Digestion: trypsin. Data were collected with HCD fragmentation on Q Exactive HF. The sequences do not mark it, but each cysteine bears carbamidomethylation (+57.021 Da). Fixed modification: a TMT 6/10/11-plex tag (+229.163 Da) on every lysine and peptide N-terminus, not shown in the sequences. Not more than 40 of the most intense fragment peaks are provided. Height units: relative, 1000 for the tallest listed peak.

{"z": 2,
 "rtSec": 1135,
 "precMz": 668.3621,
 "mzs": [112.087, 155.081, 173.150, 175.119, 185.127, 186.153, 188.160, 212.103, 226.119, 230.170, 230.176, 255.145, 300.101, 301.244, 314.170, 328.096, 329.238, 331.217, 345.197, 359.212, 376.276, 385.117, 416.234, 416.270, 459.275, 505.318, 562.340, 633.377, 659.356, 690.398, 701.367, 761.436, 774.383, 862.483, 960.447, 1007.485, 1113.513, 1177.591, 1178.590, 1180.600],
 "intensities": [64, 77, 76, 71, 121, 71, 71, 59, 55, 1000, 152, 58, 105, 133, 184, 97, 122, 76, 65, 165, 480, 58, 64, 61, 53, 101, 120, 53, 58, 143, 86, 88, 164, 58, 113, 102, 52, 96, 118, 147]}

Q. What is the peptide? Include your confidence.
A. VSGGEDADK
Confidence: almost certain
Runners-up: none

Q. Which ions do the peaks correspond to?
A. {"376.28": "y1", "562.34": "y3", "1007.49": "y8", "329.24": "b1", "416.27": "b2", "659.36": "b5", "774.38": "b6", "960.45": "b8", "301.24": "a1", "230.17": "tag ion"}

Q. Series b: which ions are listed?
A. b1, b2, b5, b6 and b8.

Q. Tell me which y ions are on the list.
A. y1, y3 and y8.

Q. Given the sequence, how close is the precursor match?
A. The deviation from the calculated m/z of 668.3615 is +1.0 ppm.